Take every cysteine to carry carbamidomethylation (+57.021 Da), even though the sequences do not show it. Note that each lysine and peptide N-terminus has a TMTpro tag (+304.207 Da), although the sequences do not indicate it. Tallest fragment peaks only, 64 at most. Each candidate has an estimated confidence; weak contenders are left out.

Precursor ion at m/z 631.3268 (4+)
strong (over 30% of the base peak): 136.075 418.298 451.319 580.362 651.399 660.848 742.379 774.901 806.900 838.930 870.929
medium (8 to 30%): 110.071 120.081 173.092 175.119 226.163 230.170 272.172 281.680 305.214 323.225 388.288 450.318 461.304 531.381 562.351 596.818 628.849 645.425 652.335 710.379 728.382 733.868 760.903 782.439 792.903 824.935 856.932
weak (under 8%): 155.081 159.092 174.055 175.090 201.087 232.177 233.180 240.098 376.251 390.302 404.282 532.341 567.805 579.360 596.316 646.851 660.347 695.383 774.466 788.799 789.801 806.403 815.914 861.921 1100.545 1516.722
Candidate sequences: {"ILNEM[Oxidation]RDQYEQMAEK": "99%"}
Modifications: oxidation on M5
Matched intensity: 63%
Bond coverage: 12 of 14
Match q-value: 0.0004
Source protein: Keratin, type I cytoskeletal 16 (KRT16, P08779)
Protein positions: 285-299
Species: Homo sapiens
Precursor neutral mass: 2521.278 Da
Fragment annotation:
mz,ion
451.32,y1
806.90,b10^2
580.36,y2
870.93,b11^2
651.40,y3
660.85,b8^2
742.38,b9^2
136.08,Imm-Y
418.30,b1
305.21,intact tag
281.68,y2-H2O^2
596.82,b7^2
562.35,y2-H2O
782.44,y4
531.38,b2
645.43,b3
173.09,internal AE-CO
733.87,b9-NH3^2
652.34,b8-NH3^2
226.16,y1^2
774.47,b4
861.92,b11-H2O^2
201.09,internal AE
390.30,a1

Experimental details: The sample was taken from Homo sapiens. Digested with trypsin. Mass spectrometer Orbitrap Exploris 480, fragmentation HCD.